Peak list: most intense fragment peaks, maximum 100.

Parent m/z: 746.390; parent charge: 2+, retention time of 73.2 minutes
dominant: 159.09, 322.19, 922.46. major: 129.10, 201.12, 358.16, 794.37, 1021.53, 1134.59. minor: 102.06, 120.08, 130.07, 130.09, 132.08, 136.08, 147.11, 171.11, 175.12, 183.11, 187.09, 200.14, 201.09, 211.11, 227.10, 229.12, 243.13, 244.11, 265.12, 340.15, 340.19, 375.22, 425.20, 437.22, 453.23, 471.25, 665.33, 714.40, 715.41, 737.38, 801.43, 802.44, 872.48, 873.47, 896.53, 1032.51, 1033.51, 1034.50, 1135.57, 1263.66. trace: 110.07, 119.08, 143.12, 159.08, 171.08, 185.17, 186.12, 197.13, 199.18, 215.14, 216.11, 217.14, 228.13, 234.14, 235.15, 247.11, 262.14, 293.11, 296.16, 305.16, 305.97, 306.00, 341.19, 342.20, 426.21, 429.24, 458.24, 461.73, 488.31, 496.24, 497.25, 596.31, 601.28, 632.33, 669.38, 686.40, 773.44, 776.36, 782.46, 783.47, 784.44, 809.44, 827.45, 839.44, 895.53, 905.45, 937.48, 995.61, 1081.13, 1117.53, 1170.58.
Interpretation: EVELVKELDDFR [0.99]
Modifications: none; Molecular formula: C66H106N16O23; Calculated monoisotopic mass: 1490.7617 Da; Intensity explained: 44%; Backbone bonds with an ion: 9 of 11; Protein match: Cysteine--tRNA ligase (cysS, Q18CD5); Precursor neutral mass: 1490.765 Da; Stretches of unproven order: E1-V2, L8-D9
Matched peaks: y2 322.19 | y7 922.46 | y8 1021.53 | b3 358.16 | a2 201.12 | y6 794.37 | b2 229.12 | b2-H2O 211.11 | internal EL 243.13 | imm(F) 120.08 | y10 1263.66 | b3-H2O 340.15 | b4 471.25 | y5 665.33 | a1 102.06 | y3 437.22 | prec-H2O 2+ 737.38 | y1 175.12 | b4-H2O 453.23 | y7 2+ 461.73 | y2-NH3 305.16 | b10 1170.58 | b7-H2O 809.44 | y6-H2O 776.36 | b7 827.45 | y7-NH3 905.45 | internal EL-CO 215.14 | b6-NH3 2+ 341.19 | y10 2+ 632.33

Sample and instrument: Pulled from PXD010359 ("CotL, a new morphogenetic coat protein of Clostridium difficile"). Source species: Clostridioides difficile 630. Sample conditions: strain: 630; material: spores; extract: total spore proteins, urea 8 M. The protease here was trypsin. Fragmentation was carried out by HCD, with Q Exactive HF as the instrument.